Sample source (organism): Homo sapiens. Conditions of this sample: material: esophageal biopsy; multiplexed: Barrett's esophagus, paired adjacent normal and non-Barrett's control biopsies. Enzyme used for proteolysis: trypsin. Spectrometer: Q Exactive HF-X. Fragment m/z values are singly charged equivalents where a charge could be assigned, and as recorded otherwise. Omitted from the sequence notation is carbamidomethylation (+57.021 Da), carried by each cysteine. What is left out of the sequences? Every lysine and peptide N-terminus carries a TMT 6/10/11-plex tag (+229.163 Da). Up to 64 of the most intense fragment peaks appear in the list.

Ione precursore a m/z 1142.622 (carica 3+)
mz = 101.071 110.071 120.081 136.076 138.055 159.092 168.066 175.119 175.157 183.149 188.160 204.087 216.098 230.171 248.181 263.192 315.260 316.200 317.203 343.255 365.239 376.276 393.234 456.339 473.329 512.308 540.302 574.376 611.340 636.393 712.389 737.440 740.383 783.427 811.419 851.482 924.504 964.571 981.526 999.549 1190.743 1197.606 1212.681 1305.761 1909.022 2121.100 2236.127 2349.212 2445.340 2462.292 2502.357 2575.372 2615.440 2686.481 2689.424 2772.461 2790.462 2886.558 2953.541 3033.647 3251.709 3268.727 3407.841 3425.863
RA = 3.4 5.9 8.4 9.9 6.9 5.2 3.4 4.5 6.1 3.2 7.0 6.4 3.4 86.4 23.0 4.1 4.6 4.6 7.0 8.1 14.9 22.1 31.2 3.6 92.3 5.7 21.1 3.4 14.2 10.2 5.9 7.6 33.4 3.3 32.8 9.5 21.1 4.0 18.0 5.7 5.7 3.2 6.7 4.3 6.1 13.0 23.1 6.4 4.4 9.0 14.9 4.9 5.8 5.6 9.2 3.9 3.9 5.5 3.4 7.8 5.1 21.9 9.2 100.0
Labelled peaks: 376.28 = y1+, 473.33 = y2+, 636.39 = y3+, 737.44 = y4+, 851.48 = y5+, 964.57 = y6+, 1190.74 = y8+, 1305.76 = y9+, 2445.34 = y19+, 2502.36 = y20+, 2615.44 = y21+, 2686.48 = y22+, 2886.56 = y24+, 3033.65 = y25+, 393.23 = b1+, 540.30 = b2+, 611.34 = b3+, 740.38 = b4+, 811.42 = b5+, 924.50 = b6+, 981.53 = b7+, 1909.02 = b15+, 2121.10 = b17+, 2236.13 = b18+, 2349.21 = b19+, 2462.29 = b20+, 2575.37 = b21+, 2689.42 = b22+, 2790.46 = b23+, 2953.54 = b24+, 2772.46 = b23-H2O+, 365.24 = a1+, 512.31 = a2+, 712.39 = a4+, 783.43 = a5+, 3425.86 = prec+, 216.10 = int QS, 101.07 = immonium Q, 120.08 = immonium F, 136.08 = immonium Y, 230.17 = intact tag
Plausible peptides:
1. YFAEALGPLQSFQARPDDLLINTYPK (confidence 99%)
Modifications: only the fixed ones
Formula: C154[13C]8H247N35[15N]2O44
Theoretical neutral mass: 3424.8437 Da
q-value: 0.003
Protein: Sulfotransferase 1A3 (SULT1A3, P0DMM9)
Protein positions: 23-48
Organism: Homo sapiens
Precursor neutral mass: 3424.844 Da
Residues the ladder does not order: P8-R15, P16-D17